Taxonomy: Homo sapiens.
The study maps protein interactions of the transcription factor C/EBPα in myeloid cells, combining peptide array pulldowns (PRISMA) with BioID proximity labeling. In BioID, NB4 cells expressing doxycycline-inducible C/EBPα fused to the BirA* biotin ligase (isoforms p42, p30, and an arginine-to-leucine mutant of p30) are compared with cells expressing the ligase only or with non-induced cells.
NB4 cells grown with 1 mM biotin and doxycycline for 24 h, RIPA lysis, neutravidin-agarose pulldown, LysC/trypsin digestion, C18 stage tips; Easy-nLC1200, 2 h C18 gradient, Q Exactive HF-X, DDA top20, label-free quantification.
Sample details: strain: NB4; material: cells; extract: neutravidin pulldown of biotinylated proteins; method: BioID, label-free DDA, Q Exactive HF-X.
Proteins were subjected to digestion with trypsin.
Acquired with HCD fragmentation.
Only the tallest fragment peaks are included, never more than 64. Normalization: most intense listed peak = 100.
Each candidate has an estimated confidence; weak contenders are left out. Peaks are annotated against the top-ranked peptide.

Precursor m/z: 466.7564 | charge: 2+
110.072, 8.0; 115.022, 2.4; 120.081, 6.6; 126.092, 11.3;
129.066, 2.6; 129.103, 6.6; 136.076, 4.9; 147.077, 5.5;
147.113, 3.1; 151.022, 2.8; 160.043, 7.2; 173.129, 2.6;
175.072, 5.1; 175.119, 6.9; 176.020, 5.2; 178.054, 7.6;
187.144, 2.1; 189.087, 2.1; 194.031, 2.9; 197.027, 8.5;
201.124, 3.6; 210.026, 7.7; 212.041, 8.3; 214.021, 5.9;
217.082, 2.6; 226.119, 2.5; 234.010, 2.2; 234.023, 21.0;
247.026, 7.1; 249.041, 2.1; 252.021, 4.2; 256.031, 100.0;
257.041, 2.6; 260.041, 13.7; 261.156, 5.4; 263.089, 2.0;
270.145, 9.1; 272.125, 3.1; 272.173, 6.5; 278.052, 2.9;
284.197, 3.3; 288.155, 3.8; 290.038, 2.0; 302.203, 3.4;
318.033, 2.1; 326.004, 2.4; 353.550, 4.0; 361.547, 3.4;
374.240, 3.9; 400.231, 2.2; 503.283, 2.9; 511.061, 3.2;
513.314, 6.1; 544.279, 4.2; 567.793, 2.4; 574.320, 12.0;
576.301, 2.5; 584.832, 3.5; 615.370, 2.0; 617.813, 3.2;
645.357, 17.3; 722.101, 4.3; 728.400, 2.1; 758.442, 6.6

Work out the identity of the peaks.
y(1) +K (147.113), y(2) +N (261.156), y(3) +L (374.240), y(4) +E (503.283), y(5) +A (574.320), y(6) +A (645.357), y(7) +L (758.442), b(2) +SS (175.072), b(3) +L (288.155), y(1)-H2O (129.103), b(3)-H2O (270.145), a(2) (147.077)

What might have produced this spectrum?
1. SSLAAELNK [0.99]

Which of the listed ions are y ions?
y1, y2, y3, y4, y5, y6 and y7.

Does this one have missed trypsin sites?
No missed sites.

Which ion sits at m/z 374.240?
m/z 374.240 is labelled y(3), which refers to the last 3 residues (LNK), charge 1+.

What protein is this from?
Cyclin-dependent kinase 13 (CDK13, Q14004), residues 447 to 455.